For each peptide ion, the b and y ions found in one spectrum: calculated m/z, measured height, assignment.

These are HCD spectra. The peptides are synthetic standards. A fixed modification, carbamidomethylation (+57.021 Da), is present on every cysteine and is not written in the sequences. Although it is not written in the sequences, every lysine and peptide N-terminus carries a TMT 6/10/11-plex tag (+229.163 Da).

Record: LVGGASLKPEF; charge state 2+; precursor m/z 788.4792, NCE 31
1. 343.254	39 (b1)
2. 392.182	7 (y3)
3. 442.323	27 (b2)
4. 499.344	8 (b3)
5. 556.366	6 (b4)
6. 592.892	100 (b8^2+)
7. 627.403	10 (b5)
8. 641.418	1 (b9^2+)
9. 705.940	33 (b10^2+)
10. 714.435	11 (b6)
11. 749.440	13 (y4)
12. 827.519	10 (b7)
13. 862.524	4 (y5)
14. 949.556	7 (y6)
15. 1020.593	3 (y7)
16. 1077.614	6 (y8)
17. 1134.636	23 (y9)
18. 1184.777	7 (b8)
19. 1233.704	21 (y10)

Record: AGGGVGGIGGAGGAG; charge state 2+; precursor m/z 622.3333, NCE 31
1. 147.076	17 (y2)
2. 204.098	8 (y3)
3. 261.119	18 (y4)
4. 301.207	3 (b1)
5. 332.156	7 (y5)
6. 358.229	3 (b2)
7. 389.178	7 (y6)
8. 415.250	3 (b3)
9. 446.199	15 (y7)
10. 472.272	9 (b4)
11. 559.283	2 (y8)
12. 571.340	37 (b5)
13. 628.362	22 (b6)
14. 673.326	3 (y10)
15. 685.383	100 (b7)
16. 798.467	83 (b8)
17. 855.489	38 (b9)
18. 912.510	32 (b10)
19. 983.547	28 (b11)
20. 1040.569	14 (b12)
21. 1097.590	8 (b13)

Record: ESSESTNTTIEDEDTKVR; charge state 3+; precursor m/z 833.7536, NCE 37
1. 175.119	46 (y1)
2. 274.187	7 (y2)
3. 316.226	9 (y3^2+)
4. 359.213	37 (b1)
5. 366.750	100 (y4^2+)
6. 424.264	21 (y5^2+)
7. 446.245	13 (b2)
8. 488.785	97 (y6^2+)
9. 546.298	29 (y7^2+)
10. 610.820	11 (y8^2+)
11. 631.445	6 (y3)
12. 662.319	47 (b4)
13. 667.362	18 (y9^2+)
14. 717.885	14 (y10^2+)
15. 732.493	28 (y4)
16. 749.352	31 (b5)
17. 768.409	11 (y11^2+)
18. 825.431	7 (y12^2+)
19. 847.520	11 (y5)
20. 850.399	30 (b6)
21. 875.955	4 (y13^2+)
22. 919.471	16 (y14^2+)
23. 964.442	23 (b7)
24. 976.562	18 (y6)
25. 1027.508	4 (y16^2+)
26. 1065.490	13 (b8)
27. 1071.024	12 (y17^2+)
28. 1091.589	17 (y7)
29. 1113.537	5 (b16^2+)
30. 1163.071	20 (b17^2+)
31. 1166.537	12 (b9)
32. 1220.632	26 (y8)
33. 1279.621	3 (b10)
34. 1333.716	13 (y9)
35. 1434.764	5 (y10)
36. 1523.691	6 (b12)

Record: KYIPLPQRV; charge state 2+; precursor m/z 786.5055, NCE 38
1. 274.187	12 (y2)
2. 402.246	3 (y3)
3. 480.818	19 (b4^2+)
4. 499.299	39 (y4)
5. 537.360	93 (b5^2+)
6. 585.886	5 (b6^2+)
7. 587.428	78 (b1)
8. 649.915	17 (b7^2+)
9. 709.436	89 (y6)
10. 727.966	43 (b8^2+)
11. 750.491	75 (b2)
12. 822.520	19 (y7)
13. 863.576	100 (b3)
14. 960.628	9 (b4)
15. 985.583	38 (y8)
16. 1073.712	63 (b5)
17. 1298.824	8 (b7)

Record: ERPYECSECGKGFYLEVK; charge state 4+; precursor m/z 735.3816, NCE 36
1. 258.161	15 (b2^2+)
2. 359.213	9 (b1)
3. 376.276	100 (y1)
4. 388.219	6 (b4^2+)
5. 452.740	15 (b5^2+)
6. 475.344	73 (y2)
7. 515.314	10 (b2)
8. 532.755	8 (b6^2+)
9. 576.271	7 (b7^2+)
10. 604.387	83 (y3)
11. 618.967	17 (b11^3+)
12. 637.975	23 (b12^3+)
13. 640.793	19 (b8^2+)
14. 686.997	45 (b13^3+)
15. 717.471	57 (y4)
16. 720.808	7 (b9^2+)
17. 721.445	6 (y8^2+)
18. 741.352	62 (b14^3+)
19. 749.319	6 (b10^2+)
20. 749.955	22 (y9^2+)
21. 779.047	27 (b15^3+)
22. 822.061	54 (b16^3+)
23. 829.971	27 (y10^2+)
24. 855.084	14 (b17^3+)
25. 860.771	5 (y17^3+)
26. 880.534	42 (y5)
27. 894.492	15 (y11^2+)
28. 904.473	25 (b5)
29. 938.008	23 (y12^2+)
30. 956.458	15 (b12^2+)
31. 1018.023	15 (y13^2+)
32. 1027.603	10 (y6)
33. 1029.993	18 (b13^2+)
34. 1082.545	8 (y14^2+)
35. 1084.624	32 (y7)
36. 1111.524	17 (b14^2+)
37. 1168.066	11 (b15^2+)
38. 1212.603	9 (y16^2+)
39. 1232.588	27 (b16^2+)
40. 1280.578	9 (b8)
41. 1282.122	5 (b17^2+)

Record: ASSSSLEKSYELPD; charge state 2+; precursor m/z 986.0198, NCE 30
1. 231.098	10 (y2)
2. 301.207	5 (b1)
3. 344.182	3 (y3)
4. 388.239	3 (b2)
5. 475.271	1 (b3)
6. 562.303	1 (b4)
7. 624.864	7 (b8^2+)
8. 649.335	2 (b5)
9. 668.380	8 (b9^2+)
10. 749.911	10 (b10^2+)
11. 762.419	2 (b6)
12. 814.433	85 (b11^2+)
13. 870.975	100 (b12^2+)
14. 891.462	4 (b7)
15. 919.501	4 (b13^2+)
16. 1080.578	2 (y7)
17. 1209.620	1 (y8)
18. 1627.858	1 (b11)

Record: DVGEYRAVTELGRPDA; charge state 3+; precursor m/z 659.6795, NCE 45
1. 205.082	8 (y2)
2. 302.135	59 (y3)
3. 345.197	71 (b1)
4. 444.266	24 (b2)
5. 458.236	3 (y4)
6. 475.251	20 (b6^2+)
7. 501.287	43 (b3)
8. 510.769	6 (b7^2+)
9. 515.257	10 (y5)
10. 592.823	1 (y11^2+)
11. 610.827	8 (b9^2+)
12. 628.341	23 (y6)
13. 630.330	100 (b4)
14. 674.354	12 (y12^2+)
15. 675.349	31 (b10^2+)
16. 731.891	6 (b11^2+)
17. 757.384	9 (y7)
18. 760.401	10 (b12^2+)
19. 767.386	2 (y14^2+)
20. 793.393	12 (b5)
21. 816.921	11 (y15^2+)
22. 858.432	21 (y8)
23. 957.500	16 (y9)
24. 1020.531	1 (b7)
25. 1028.537	12 (y10)
26. 1349.690	1 (b10)
27. 1476.744	1 (y13)